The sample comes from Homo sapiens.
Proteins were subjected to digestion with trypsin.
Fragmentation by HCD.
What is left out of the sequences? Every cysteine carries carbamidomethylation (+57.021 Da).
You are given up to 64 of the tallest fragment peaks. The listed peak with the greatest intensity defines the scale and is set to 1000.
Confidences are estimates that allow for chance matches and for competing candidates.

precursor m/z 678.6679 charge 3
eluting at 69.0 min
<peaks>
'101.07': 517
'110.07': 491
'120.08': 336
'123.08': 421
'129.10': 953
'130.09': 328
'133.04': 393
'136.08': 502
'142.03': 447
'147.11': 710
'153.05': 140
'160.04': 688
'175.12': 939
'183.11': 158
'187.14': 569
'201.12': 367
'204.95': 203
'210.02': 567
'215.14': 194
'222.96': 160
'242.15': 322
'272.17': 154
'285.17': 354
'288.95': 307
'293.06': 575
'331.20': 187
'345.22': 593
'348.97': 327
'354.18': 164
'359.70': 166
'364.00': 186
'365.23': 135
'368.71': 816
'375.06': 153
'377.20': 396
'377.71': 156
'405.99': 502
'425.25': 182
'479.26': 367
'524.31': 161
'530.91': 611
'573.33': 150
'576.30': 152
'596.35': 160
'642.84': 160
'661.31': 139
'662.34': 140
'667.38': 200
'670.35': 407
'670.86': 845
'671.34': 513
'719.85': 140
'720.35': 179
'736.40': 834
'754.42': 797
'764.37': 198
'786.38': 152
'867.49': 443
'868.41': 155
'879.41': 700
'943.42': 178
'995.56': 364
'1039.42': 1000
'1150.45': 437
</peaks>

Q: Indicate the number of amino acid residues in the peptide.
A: 18 amino acid residues.

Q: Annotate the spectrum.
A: 147.11 (y_1 +K) | 377.20 (y_3 +TE) | 576.30 (y_5 +AQ) | 764.37 (y_7 +ST) | 879.41 (y_8 +N[Deamidated]) | 1039.42 (y_9 +C) | 285.17 (b_2 +QR) | 596.35 (b_5 +PLT) | 667.38 (b_6 +A) | 754.42 (b_7 +S) | 377.71 (b_7(2+)) | 867.49 (b_8 +L) | 995.56 (b_9 +Q) | 129.10 (y_1-18) | 130.09 (y_1-17) | 1150.45 (y_10-17) | 736.40 (b_7-18) | 368.71 (b_7-18(2+)) | 425.25 (b_8-18(2+)) | 101.07 (a_1) | 133.04 (imm C(cam))

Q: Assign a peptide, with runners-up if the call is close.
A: QRPLTASLQCN[Deamidated]STAQTEK
ID confidence: 0.98
Not ruled out: none found

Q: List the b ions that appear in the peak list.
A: b2, b5, b6, b7, b8 and b9.

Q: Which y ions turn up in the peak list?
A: y1, y3, y5, y7, y8 and y9.